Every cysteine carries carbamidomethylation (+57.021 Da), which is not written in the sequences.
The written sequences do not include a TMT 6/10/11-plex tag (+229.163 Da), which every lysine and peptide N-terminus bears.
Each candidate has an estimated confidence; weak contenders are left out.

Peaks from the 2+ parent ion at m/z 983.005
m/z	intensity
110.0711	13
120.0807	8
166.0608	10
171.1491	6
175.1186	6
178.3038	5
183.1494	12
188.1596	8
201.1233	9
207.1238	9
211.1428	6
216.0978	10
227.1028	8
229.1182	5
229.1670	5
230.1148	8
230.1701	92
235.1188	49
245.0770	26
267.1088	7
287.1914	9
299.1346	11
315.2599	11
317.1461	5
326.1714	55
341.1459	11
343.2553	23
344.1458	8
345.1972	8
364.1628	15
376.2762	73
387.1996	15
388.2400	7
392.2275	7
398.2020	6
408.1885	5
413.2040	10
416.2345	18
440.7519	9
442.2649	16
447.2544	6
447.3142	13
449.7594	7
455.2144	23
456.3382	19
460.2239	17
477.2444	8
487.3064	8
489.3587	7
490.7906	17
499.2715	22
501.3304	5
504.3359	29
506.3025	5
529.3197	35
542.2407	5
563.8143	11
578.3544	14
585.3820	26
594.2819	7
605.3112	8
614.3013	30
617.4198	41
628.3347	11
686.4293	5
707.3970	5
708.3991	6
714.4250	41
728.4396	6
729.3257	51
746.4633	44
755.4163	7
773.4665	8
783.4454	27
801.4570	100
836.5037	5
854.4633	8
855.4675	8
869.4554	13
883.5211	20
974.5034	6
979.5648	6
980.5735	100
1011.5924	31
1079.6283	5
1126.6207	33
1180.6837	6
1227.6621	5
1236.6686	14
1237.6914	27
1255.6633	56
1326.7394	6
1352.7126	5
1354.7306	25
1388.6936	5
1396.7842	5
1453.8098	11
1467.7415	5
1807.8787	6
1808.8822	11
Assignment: GPDDDPATLFEMAK
Match probability: 0.90
PTMs: only the fixed ones; Bonds covered: 9 of 13; Protein: Sacsin (Sacs, Q9JLC8); Residues: 1786-1799; Protein's organism: Mus musculus; Neutral mass: 1963.995 Da; Residues the ladder does not order: P2-D3, P6-L9
What each peak is:
376.2762: y1
447.3142: y2
578.3544: y3
707.3970: y4
854.4633: y5
287.1914: b1
499.2715: b3
614.3013: b4
729.3257: b5
120.0807: imm. F
230.1701: cleaved tag
855.4675: y5 M+1

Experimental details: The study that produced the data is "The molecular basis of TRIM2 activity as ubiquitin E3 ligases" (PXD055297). The study's record names Homo sapiens and Mus musculus. The sample: method: TMT isobaric labelling, high pH reversed-phase fractionation, nanoLC-MS/MS DDA; fraction: fraction 10. Enzyme: trypsin. Ions fragmented via HCD.